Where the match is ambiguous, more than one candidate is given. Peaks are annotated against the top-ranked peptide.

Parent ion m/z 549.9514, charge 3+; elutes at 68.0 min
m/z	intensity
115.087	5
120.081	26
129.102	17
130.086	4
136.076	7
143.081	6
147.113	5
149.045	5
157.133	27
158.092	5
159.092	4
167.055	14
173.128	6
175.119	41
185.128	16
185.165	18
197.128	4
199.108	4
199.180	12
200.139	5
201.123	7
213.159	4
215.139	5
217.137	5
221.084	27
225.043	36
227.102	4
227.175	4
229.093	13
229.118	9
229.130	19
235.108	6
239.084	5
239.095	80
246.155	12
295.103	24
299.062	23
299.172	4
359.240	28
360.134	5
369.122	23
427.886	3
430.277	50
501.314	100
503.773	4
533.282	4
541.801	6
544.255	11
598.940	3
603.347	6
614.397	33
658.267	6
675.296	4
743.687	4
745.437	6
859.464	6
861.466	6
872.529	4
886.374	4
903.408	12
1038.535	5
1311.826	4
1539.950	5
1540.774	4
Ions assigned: 175.119 [y1 +R] | 246.155 [y2 +A] | 359.240 [y3 +I] | 430.277 [y4 +A] | 501.314 [y5 +A] | 614.397 [y6 +L] | 745.437 [y7 +M] | 185.128 [b2 +AI] | 299.172 [b3 +N] | 544.255 [b5 +NM] | 675.296 [b6 +M] | 903.408 [b8 +LD] | 158.092 [y1-NH3] | 229.130 [y2-NH3] | 658.267 [b6-NH3] | 886.374 [b8-NH3] | 157.133 [a2] | 115.087 [internal AA-CO] | 143.081 [internal AA] | 201.123 [internal LD-CO] | 229.093 [internal NN] | 229.118 [internal LD] | 360.134 [internal NNM]
Candidate peptides:
- AINNMMLDMLAAIAR - 99%
Mods: none | Molecular formula: C69H122N20O20S3 | Monoisotopic mass: 1646.8306 Da | Precursor error: +1.0 ppm | Share of listed intensity explained: 49% | Backbone bonds with an ion: 11 of 14 | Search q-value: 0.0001 | Precursor neutral mass: 1646.832 Da | Stretches of unproven order: A1-I2, N4-M5, L7-D8

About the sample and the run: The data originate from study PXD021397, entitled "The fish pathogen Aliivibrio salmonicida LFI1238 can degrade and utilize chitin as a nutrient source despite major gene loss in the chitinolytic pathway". Origin (species): Aliivibrio salmonicida LFI1238. The sample: strain: LFI1238; medium: minimal medium with 1% beta-chitin as sole carbon source; time: mid-exponential phase. Protease used: trypsin. Fragmentation: HCD; instrument: Q Exactive.